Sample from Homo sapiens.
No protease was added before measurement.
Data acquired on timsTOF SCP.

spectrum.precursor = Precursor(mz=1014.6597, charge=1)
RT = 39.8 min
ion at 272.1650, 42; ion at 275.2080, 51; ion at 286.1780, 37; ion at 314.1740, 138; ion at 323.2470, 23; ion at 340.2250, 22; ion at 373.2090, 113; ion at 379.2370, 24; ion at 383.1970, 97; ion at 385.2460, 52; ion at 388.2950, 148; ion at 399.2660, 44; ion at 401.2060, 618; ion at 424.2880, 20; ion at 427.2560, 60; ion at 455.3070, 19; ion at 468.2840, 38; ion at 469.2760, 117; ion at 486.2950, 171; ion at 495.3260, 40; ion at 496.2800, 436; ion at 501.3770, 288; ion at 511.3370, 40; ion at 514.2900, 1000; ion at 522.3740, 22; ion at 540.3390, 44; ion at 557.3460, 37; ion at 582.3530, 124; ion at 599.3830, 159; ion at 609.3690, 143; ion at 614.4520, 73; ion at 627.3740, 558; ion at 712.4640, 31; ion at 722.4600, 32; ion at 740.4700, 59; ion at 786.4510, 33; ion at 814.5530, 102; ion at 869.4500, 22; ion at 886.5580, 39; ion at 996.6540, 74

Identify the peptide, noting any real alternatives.
SLAEILLKK, 99%

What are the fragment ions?
272.17	b3
275.21	y2
314.17	internal-LAE
373.21	a4
383.20	b4-H2O
388.30	y3
401.21	b4
427.26	internal-LAEI
486.30	a5
496.28	b5-H2O
501.38	y4
514.29	b5
599.38	a6
609.37	b6-H2O
614.45	y5
627.37	b6
712.46	a7
722.46	b7-H2O
740.47	b7
814.55	y7
996.65	parent-H2O

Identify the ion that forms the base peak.
m/z 514.2900 corresponds to b5, i.e. the first 5 residues (SLAEI), charge 1+.

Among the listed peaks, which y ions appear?
y2, y3, y4, y5 and y7.

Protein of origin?
Importin-7 (IPO7, O95373), residues 438 to 446; the same sequence is also encoded elsewhere (other genes: 1).